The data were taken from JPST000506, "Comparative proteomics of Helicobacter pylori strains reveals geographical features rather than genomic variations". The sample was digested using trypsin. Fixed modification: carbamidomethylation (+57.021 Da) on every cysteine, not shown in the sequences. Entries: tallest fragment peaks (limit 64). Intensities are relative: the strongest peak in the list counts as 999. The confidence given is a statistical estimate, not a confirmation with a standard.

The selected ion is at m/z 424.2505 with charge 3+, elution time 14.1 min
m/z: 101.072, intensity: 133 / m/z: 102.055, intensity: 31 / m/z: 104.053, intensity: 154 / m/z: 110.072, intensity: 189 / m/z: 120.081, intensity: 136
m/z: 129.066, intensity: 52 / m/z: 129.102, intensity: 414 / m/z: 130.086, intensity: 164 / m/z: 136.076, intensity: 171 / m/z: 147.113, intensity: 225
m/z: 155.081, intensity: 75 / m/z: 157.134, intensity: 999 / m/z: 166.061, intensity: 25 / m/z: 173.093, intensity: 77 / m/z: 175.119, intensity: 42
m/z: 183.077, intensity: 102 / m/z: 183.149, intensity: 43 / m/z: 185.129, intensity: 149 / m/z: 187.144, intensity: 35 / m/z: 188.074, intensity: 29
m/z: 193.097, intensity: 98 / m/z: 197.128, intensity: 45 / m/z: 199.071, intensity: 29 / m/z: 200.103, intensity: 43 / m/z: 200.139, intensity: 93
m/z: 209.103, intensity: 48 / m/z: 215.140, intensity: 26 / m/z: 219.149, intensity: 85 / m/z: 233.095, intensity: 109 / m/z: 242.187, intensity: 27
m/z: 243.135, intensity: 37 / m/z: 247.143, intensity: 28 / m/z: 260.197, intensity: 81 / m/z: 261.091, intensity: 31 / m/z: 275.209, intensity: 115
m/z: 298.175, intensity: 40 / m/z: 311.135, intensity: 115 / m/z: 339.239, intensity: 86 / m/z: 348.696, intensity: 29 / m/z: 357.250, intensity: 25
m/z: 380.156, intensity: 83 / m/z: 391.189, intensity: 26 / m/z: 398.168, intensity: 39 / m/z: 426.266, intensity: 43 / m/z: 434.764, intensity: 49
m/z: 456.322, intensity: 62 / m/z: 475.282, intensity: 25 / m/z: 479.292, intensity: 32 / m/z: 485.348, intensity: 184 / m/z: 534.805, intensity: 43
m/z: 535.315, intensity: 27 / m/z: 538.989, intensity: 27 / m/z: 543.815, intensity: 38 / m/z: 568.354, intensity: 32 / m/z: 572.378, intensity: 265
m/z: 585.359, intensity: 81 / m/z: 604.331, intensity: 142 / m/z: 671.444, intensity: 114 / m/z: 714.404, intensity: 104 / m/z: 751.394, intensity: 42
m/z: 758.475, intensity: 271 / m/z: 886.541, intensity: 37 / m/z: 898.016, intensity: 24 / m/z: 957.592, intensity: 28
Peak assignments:
mz,ion
157.134,a(2)
129.102,y(1)-H2O
758.475,y(7)
572.378,y(5)
147.113,y(1)
485.348,y(4)
130.086,y(1)-NH3
185.129,b(2)
101.072,immonium Q
275.209,y(2)
671.444,y(6)
339.239,int. PLK
434.764,y(8)-H2O++
534.805,y(10)-H2O++
200.103,int. AQ
298.175,int. SPL
543.815,y(10)++
243.135,int. IE
886.541,y(8)
479.292,y(9)++
102.055,immonium E
957.592,y(9)
242.187,int. LK
215.140,int. IE-CO
Call: AIEAQSVSPLKK - 0.99
Mods: none
Calculated mass: 1269.7293 Da
Precursor error: +0.3 ppm
Matched intensity: 57%
Bonds covered: 9 of 11
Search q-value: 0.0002
Precursor neutral mass: 1269.730 Da
Residues whose order the peaks leave open: A1-I2, P9-L10